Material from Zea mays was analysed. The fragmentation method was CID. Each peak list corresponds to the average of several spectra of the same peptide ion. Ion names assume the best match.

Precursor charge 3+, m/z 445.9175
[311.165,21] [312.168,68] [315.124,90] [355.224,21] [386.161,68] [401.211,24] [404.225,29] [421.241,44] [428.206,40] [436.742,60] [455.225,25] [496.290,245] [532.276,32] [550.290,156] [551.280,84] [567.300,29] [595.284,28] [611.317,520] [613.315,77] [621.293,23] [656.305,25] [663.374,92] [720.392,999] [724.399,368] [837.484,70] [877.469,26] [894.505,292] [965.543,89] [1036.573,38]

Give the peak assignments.
312.17: y2 +HR; 496.29: y4 +AI; 611.32: y5 +D; 724.40: y6 +I; 837.48: y7 +L; 894.51: y8 +G; 965.54: y9 +A; 1036.57: y10 +A; 877.47: y8-NH3; 567.30: y11-H2O 2+; 315.12: int DAAG; 355.22: int AGLI

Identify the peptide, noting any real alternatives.
LADAAGLIDAIHR - high, 99%

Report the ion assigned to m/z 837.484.
At m/z 837.484: y7, corresponding to the last 7 residues (LIDAIHR), charge 1+.

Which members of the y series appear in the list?
y2, y4, y5, y6, y7, y8, y9 and y10.